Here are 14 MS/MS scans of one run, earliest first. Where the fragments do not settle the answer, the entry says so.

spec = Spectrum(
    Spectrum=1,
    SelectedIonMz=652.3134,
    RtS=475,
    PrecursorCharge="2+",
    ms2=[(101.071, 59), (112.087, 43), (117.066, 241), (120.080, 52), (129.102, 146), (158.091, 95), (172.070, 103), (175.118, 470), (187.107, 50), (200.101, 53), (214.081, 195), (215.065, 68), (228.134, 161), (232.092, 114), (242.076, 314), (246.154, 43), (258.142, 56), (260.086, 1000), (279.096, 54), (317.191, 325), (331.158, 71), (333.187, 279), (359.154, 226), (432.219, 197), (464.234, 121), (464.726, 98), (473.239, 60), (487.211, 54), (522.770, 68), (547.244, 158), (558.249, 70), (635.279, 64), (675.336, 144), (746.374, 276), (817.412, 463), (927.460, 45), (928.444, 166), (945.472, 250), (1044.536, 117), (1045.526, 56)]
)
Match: (cam)-SDVQAAKDDAAR
How sure: moderate, 75%
What each peak is:
101.07,imm. Q
112.09,imm. R-NH3
117.07,a1
158.09,y1-NH3
175.12,y1
200.10,internal-QA
228.13,internal-VQ
232.09,a2
242.08,b2-H2O
246.15,y2
260.09,b2
317.19,y3
331.16,a3
359.15,b3
432.22,y4
464.23,y9-H2O^2+
464.73,y9-NH3^2+
473.24,y9^2+
487.21,b4
522.77,y10^2+
547.24,y5
558.25,b5
675.34,y6
746.37,y7
817.41,y8
927.46,y9-H2O
928.44,y9-NH3
945.47,y9
1044.54,y10

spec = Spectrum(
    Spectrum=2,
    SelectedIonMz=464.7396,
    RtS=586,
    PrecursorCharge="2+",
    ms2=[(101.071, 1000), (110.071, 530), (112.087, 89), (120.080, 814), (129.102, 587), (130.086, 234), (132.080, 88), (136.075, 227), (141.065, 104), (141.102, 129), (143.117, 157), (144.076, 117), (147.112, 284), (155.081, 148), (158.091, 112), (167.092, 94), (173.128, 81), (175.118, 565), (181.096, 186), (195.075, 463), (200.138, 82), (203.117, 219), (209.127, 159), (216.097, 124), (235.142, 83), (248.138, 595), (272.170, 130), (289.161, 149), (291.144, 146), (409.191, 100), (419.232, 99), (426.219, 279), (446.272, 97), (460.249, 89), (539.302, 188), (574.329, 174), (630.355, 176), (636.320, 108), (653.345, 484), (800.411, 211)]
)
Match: (cam)-AFNIHNR
How sure: high, 90%
What each peak is:
101.07,a1
110.07,imm. H
112.09,imm. R-NH3
120.08,imm. F
158.09,y1-NH3
175.12,y1
248.14,a2
289.16,y2
409.19,y3-NH3
426.22,y3
539.30,y4
636.32,y5-NH3
653.35,y5
800.41,y6

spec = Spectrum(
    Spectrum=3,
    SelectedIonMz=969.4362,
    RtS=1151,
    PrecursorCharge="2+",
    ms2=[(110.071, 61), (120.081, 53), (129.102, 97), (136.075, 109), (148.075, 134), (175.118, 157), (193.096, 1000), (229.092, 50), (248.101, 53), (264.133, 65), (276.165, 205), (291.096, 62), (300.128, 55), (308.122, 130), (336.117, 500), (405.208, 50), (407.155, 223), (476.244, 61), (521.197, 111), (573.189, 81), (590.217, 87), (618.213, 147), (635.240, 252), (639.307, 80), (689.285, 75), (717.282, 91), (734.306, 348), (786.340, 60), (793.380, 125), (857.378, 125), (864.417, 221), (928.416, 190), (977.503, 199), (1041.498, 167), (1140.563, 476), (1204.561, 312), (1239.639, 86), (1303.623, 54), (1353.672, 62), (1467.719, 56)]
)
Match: (cam)-YDANNVYLAAM(ox)YAETR
How sure: moderate, 65%
What each peak is:
136.08,imm. Y
175.12,y1
193.10,a1
229.09,internal-NN
276.17,y2
300.13,internal-ANN
308.12,a2
336.12,b2
405.21,y3
407.16,b3
476.24,y4
521.20,b4
618.21,b5-NH3
635.24,b5
639.31,y5
717.28,b6-NH3
734.31,b6
786.34,y6
793.38,y7-CH4SO
857.38,y7
864.42,y8-CH4SO
928.42,y8
977.50,y9-CH4SO
1041.50,y9
1140.56,y10-CH4SO
1204.56,y10
1239.64,y11-CH4SO
1303.62,y11
1353.67,y12-CH4SO
1467.72,y13-CH4SO

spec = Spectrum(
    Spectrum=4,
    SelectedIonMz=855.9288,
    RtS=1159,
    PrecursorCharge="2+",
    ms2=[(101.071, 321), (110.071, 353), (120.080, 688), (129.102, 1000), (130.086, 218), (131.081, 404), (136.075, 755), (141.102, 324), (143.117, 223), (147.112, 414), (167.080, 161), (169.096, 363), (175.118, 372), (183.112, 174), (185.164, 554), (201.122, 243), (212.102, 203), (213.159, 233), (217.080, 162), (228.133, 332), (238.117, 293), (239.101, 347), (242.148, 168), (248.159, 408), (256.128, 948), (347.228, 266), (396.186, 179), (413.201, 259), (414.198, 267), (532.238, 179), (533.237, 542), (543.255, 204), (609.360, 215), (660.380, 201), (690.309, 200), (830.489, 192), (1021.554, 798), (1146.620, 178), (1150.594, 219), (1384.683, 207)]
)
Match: (cam)-TPASFEPSIDYVVTK
How sure: moderate, 70%
What each peak is:
120.08,imm. F
129.10,y1-H2O
130.09,y1-NH3
131.08,a1
136.08,imm. Y
141.10,internal-PA-CO
147.11,y1
169.10,internal-PA
183.11,internal-SI-H2O
201.12,internal-SI
228.13,a2
238.12,b2-H2O
248.16,y2
256.13,b2
347.23,y3
396.19,b4-H2O
413.20,internal-PSID
414.20,b4
532.24,internal-PASFE
543.26,b5-H2O
609.36,y5
690.31,b6
1021.55,y9
1150.59,y10
1384.68,y12

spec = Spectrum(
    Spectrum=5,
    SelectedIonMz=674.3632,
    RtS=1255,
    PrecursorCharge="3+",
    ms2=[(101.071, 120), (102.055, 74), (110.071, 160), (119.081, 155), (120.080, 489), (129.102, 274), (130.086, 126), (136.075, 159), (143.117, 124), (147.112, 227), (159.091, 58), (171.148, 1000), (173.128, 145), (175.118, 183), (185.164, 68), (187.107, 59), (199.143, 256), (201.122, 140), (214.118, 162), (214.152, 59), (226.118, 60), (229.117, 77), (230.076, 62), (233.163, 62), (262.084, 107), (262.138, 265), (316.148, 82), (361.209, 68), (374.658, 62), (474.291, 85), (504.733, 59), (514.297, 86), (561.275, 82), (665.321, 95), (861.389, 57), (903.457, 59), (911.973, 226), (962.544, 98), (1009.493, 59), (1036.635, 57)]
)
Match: VVSGGTHNH(cam)LFLLDLVDK
How sure: very low, 20%
Lower-ranked matches: VVSGGTH(cam)NHLFLLDLVDK [very low, 20%]
Too few site-determining ions to place the modification firmly.
What each peak is for the leading candidate:
110.07,imm. H
120.08,imm. F
129.10,y1-H2O
130.09,y1-NH3
147.11,y1
171.15,a2
187.11,internal-VS
199.14,b2
201.12,internal-LD-CO
229.12,internal-LD
262.14,y2
361.21,y3
474.29,y4
903.46,y16-NH3^2+
911.97,y16^2+
962.54,y8

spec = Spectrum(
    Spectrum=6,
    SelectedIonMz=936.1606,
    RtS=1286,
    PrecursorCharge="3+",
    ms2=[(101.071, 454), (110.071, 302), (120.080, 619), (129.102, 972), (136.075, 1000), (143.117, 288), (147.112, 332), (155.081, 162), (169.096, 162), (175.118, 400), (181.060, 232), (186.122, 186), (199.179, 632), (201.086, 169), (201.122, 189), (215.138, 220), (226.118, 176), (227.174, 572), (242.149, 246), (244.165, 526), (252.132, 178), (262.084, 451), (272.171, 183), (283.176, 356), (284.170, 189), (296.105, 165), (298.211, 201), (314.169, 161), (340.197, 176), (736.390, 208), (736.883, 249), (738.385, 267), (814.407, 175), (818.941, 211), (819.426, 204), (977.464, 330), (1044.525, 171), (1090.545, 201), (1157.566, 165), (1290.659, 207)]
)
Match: LLAEAGYGPGKPLTFSLLYNTSDLHK at M+1
How sure: high, 90%
What each peak is:
110.07,imm. H
120.08,imm. F
129.10,y1-H2O
136.08,imm. Y
147.11,y1
199.18,a2
227.17,b2
283.18,internal-PGK
284.17,y2
298.21,b3
314.17,internal-LAE
340.20,internal-GPGK
814.41,y7
977.46,y8
1090.55,y9
1290.66,y11

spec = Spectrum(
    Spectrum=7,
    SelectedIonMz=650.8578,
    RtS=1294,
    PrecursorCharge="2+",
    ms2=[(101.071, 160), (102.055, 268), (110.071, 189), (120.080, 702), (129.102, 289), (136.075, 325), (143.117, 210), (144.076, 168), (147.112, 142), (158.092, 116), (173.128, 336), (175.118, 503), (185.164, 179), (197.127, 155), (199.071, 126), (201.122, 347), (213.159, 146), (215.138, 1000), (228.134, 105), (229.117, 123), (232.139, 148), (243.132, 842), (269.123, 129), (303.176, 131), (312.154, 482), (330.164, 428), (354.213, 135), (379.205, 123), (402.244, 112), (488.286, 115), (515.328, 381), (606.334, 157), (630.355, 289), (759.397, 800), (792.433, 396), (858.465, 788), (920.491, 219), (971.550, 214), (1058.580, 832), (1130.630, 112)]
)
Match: not identified

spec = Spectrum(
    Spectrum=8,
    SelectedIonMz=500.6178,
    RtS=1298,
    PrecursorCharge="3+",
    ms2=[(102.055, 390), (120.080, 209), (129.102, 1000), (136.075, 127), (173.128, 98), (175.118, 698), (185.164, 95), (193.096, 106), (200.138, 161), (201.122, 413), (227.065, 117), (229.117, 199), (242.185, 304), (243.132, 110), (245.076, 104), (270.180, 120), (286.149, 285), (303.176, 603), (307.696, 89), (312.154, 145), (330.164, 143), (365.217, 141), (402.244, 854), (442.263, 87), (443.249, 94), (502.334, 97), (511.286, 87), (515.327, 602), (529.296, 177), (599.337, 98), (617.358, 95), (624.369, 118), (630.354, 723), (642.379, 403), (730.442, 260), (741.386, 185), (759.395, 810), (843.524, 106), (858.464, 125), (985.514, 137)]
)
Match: no confident match

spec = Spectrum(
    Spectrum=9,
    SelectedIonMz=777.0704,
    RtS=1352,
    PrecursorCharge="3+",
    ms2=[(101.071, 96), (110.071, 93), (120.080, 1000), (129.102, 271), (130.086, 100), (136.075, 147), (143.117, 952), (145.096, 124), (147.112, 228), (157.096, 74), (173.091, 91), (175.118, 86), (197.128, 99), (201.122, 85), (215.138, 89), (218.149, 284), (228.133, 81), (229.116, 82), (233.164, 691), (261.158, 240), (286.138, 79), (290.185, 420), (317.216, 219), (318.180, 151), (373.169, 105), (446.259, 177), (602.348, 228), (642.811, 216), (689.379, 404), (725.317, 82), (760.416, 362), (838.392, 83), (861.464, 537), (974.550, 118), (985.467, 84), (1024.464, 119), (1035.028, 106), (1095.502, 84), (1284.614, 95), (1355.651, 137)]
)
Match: LFGSIGTH(cam)DIADALTASGVEVAK
How sure: moderate, 65%
What each peak is:
110.07,imm. H
120.08,imm. F
129.10,y1-H2O
130.09,y1-NH3
145.10,internal-TA-CO
147.11,y1
157.10,internal-GV
173.09,internal-TA
197.13,internal-LT-H2O
201.12,y2-NH3
215.14,internal-LT
218.15,y2
229.12,internal-DI
233.16,a2
261.16,b2
286.14,internal-GVE
290.19,a3
317.22,y3
318.18,b3
373.17,internal-SGVE
446.26,y4
602.35,y6
642.81,b12^2+
689.38,y7
760.42,y8
861.46,y9
974.55,y10
985.47,b9
1035.03,y21^2+
1284.61,b12
1355.65,b13

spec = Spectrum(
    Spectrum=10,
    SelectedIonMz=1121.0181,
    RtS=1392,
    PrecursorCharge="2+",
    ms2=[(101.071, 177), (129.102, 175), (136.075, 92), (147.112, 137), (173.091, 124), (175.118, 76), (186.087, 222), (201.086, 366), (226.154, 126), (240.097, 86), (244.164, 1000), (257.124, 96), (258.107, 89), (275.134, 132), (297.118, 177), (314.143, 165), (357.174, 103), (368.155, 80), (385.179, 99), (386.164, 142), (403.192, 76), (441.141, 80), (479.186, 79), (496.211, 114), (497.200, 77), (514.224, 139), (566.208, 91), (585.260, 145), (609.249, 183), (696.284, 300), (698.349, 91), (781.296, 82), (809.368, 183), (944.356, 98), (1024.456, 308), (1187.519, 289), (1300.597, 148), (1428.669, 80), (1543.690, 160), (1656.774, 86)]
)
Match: AEGQQALDQLYSQLSSM(diox)DPK
How sure: high, 85%
What each peak is:
101.07,imm. Q
129.10,y1-H2O
136.08,imm. Y
147.11,y1
173.09,a2
186.09,internal-GQ
201.09,b2
226.15,y2-H2O
240.10,b3-H2O
244.16,y2
257.12,internal-QQ
258.11,b3
314.14,internal-GQQ
357.17,internal-LDQ
368.16,b4-H2O
385.18,internal-GQQA
386.16,b4
496.21,b5-H2O
497.20,b5-NH3
514.22,b5
585.26,b6
609.25,y5
696.28,y6
698.35,b7
809.37,y7
1024.46,y9
1187.52,y10
1300.60,y11
1428.67,y12
1543.69,y13
1656.77,y14

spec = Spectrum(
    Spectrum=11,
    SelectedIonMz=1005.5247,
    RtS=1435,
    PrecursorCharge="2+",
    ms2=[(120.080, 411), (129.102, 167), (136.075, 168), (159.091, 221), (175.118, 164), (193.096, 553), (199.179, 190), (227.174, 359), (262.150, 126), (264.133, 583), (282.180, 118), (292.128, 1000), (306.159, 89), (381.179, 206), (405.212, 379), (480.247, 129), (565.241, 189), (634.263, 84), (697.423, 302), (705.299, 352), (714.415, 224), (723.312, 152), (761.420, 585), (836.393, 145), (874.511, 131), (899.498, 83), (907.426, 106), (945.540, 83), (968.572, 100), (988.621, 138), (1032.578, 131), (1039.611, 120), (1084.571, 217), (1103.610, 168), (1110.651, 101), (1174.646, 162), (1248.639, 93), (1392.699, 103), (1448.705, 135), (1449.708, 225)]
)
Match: (cam)-YAIC(cam)SALAASALPALVM(ox)SK
How sure: moderate, 75%
What each peak is:
129.10,y1-H2O
136.08,imm. Y
193.10,a1
264.13,a2
282.18,internal-ALP
292.13,b2
381.18,y3
405.21,b3
480.25,y4
565.24,b4
634.26,b5-H2O
697.42,y7-CH4SO
705.30,b6-H2O
723.31,b6
761.42,y7
836.39,b7
874.51,y8
907.43,b8
945.54,y9
968.57,y10-CH4SO
1032.58,y10
1039.61,y11-CH4SO
1103.61,y11
1110.65,y12-CH4SO
1174.65,y12

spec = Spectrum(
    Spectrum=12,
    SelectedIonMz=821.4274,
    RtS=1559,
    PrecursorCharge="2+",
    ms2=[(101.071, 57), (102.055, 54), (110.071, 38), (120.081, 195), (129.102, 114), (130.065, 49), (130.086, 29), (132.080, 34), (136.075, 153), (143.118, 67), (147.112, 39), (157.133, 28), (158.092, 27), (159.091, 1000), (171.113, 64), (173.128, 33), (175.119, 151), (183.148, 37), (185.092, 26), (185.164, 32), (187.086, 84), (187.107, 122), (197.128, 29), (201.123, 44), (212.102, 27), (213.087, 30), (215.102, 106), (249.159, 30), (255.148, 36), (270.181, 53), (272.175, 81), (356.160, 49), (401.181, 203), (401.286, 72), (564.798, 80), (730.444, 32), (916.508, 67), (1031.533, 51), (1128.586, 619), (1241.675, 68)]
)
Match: DVWLPDE(cam)TLDLIR
How sure: moderate, 70%
What each peak is:
158.09,y1-NH3
159.09,imm. W
175.12,y1
185.09,internal-PD-CO
187.11,a2
213.09,internal-PD
215.10,b2
401.18,b3
401.29,y3
564.80,y9^2+
730.44,y6
916.51,y7
1031.53,y8
1128.59,y9
1241.68,y10

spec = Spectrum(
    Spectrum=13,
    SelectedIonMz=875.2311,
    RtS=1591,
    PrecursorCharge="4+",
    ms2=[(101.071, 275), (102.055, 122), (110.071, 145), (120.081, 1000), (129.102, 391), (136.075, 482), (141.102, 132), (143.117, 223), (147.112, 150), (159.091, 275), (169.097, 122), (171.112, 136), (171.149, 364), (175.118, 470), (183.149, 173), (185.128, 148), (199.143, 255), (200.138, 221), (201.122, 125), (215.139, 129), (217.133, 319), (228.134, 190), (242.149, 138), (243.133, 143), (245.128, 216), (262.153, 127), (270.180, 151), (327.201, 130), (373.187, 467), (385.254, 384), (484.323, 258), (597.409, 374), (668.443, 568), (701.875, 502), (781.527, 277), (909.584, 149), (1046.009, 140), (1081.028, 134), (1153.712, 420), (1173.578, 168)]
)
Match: VVAAAIEQSYDDKGIIWNDALAPFQIALVPLR at M+1
How sure: moderate, 75%
Lower-ranked matches: VVAAAIEQSYDDKGIIWN(deam)DALAPFQIALVPLR [very low, 15%]
Either deamidation, or the instrument picked a heavier isotope.
What each peak is for the leading candidate:
101.07,imm. Q
102.06,imm. E
120.08,imm. F
136.08,imm. Y
141.10,internal-AP-CO
143.12,internal-VA-CO
159.09,imm. W
169.10,internal-AP
171.11,internal-VA
171.15,a2
175.12,y1
185.13,internal-AI
199.14,b2
215.14,internal-IE-CO
217.13,internal-PF-CO
242.15,internal-QI
243.13,internal-IE
245.13,internal-PF
270.18,b3
327.20,internal-AAAI
373.19,internal-PFQ
385.25,y3
484.32,y4
597.41,y5
668.44,y6
781.53,y7
909.58,y8
1153.71,y10

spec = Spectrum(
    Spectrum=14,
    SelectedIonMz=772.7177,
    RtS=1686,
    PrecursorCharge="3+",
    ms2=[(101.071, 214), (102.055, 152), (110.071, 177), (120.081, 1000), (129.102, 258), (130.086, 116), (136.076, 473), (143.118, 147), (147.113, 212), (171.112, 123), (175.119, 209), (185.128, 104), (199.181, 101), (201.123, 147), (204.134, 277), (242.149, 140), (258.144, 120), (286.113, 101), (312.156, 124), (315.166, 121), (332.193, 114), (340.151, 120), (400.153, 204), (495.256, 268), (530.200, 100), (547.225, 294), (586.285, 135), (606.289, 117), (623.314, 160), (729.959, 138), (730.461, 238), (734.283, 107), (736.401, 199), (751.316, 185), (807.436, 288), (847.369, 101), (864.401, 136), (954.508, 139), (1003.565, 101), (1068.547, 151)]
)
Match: (cam)-NNNFFGLVDGLNFALQYQGK
How sure: moderate, 65%
What each peak is:
101.07,imm. Q
120.08,imm. F
129.10,y1-H2O
130.09,y1-NH3
136.08,imm. Y
143.12,internal-GL-CO
147.11,y1
171.11,internal-GL
185.13,internal-AL
204.13,y2
242.15,internal-LQ
286.11,b2
315.17,y3-NH3
332.19,y3
400.15,b3
495.26,y4
530.20,b4-NH3
547.23,b4
606.29,y5-NH3
623.31,y5
734.28,b6-NH3
736.40,y6
751.32,b6
807.44,y7
847.37,b7-NH3
864.40,b7
954.51,y8
1068.55,y9

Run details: The protease here was trypsin. Setup: Q Exactive HF, HCD.